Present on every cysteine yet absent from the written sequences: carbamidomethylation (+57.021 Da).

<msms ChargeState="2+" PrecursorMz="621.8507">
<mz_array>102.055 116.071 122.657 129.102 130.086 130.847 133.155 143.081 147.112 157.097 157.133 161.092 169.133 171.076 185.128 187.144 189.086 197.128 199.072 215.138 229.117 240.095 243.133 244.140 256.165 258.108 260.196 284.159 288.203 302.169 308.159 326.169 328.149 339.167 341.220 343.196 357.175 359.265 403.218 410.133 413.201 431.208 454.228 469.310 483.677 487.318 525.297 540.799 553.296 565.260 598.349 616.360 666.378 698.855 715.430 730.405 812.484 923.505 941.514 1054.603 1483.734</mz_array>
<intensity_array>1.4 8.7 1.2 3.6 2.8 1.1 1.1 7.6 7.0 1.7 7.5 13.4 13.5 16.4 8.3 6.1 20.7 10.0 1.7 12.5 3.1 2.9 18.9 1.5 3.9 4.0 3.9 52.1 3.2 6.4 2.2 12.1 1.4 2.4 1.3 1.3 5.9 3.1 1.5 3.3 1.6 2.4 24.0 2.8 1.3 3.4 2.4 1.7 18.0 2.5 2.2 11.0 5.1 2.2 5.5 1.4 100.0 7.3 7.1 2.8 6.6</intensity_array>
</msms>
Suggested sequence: unknown
Neutral mass: 1241.687 Da

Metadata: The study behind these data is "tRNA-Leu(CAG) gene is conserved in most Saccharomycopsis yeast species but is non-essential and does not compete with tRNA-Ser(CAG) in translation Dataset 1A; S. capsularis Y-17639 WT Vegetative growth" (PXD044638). Sample source (organism): Saccharomycopsis capsularis. The proteins underwent trypsin digestion. Spectra from Q Exactive. Note that fragments of known charge are reported as if singly charged.